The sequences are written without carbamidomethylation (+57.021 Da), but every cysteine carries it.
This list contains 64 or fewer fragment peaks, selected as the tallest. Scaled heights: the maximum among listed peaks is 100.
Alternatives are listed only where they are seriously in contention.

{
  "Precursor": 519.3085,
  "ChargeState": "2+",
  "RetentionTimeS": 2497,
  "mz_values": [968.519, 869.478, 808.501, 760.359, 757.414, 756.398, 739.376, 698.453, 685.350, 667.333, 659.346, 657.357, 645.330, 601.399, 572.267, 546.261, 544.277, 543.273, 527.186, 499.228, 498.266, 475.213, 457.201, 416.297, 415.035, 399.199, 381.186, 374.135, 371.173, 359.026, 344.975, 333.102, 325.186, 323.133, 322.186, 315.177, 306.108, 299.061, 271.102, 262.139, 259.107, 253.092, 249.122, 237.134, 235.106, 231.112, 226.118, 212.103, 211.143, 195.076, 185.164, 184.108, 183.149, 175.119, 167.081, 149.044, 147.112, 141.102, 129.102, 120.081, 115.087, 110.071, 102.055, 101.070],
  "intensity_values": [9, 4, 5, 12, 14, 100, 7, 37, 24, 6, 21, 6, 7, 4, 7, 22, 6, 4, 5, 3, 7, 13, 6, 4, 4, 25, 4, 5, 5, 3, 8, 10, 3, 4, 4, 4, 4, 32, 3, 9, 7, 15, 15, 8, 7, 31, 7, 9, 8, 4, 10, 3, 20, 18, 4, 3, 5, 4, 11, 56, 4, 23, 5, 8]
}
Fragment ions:
mz,ion
175.12,y1 +R
601.40,y5
698.45,y6 +P
212.10,b2 +NP
808.50,y7-H2O
195.08,b2-NH3
323.13,b3-NH3
184.11,a2
101.07,immonium Q
Rank 1: NPQPLITVR (0.90)
Theoretical neutral mass: 1036.6029 Da | Precursor error: -0.5 ppm | Intensity explained: 12% | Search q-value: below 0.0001 | From protein: Flagellar secretion chaperone FliS (HMPREF9195_00043, A0AA87NU52) | Protein positions: 105-113 | Precursor neutral mass: 1036.602 Da
Probably co-isolated: DKGSSPIIPLNQER [z=3] - b5 475.21, y4 546.26, b6 572.27, y5 659.35, b7 685.35, y6 756.40, y7 869.48

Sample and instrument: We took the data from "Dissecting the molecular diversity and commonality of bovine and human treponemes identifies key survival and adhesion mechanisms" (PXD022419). Conditions of this sample: material: cell pellet. Digestion of the proteins employed trypsin. What were the spectra measured on? Q Exactive.